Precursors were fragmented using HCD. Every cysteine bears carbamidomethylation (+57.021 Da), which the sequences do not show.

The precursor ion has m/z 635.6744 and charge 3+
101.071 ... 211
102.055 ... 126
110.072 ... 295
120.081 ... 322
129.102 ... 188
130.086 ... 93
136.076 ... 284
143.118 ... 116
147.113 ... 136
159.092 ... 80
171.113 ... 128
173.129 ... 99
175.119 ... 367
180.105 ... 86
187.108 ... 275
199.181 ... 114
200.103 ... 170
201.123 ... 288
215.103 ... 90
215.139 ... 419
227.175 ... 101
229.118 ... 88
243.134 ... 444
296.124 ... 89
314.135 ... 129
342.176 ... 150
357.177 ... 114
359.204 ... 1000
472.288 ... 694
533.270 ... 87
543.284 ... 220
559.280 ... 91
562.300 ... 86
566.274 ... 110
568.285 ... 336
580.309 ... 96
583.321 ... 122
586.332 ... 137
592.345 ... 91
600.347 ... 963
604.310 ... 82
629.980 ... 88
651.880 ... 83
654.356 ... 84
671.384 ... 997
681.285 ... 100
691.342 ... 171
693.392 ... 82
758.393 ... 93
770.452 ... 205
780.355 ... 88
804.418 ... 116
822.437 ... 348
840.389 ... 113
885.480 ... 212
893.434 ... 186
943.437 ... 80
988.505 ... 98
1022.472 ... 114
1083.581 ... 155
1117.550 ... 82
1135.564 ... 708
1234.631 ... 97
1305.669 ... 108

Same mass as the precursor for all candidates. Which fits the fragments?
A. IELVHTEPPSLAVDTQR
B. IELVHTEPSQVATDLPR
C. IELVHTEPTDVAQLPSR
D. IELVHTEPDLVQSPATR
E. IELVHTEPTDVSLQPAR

IELVHTEPTDVAQLPSR, listed as C. b and y ions with a match: 6 for A, 6 for B, 17 for C, 6 for D and 12 for E.

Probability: 0.99
Fragment assignments:
Imm-Q 101.07
Imm-E 102.06
Imm-H 110.07
int VA-CO 143.12
int VA 171.11
y1 175.12
y3++ 180.11
int DV-CO 187.11
int AQ 200.10
int DV 215.10
a2 215.14
b2 243.13
int PTD-H2O 296.12
int PTD 314.14
y3-NH3 342.18
y3 359.20
y4 472.29
b10-H2O++ 559.28
b10++ 568.29
y5-NH3 583.32
b5 592.35
y5 600.35
y6-NH3 654.36
y6 671.38
b6 693.39
y7 770.45
b7-H2O 804.42
b7 822.44
y8 885.48
y10 1083.58
b10-H2O 1117.55
b10 1135.56
b11 1234.63
b12 1305.67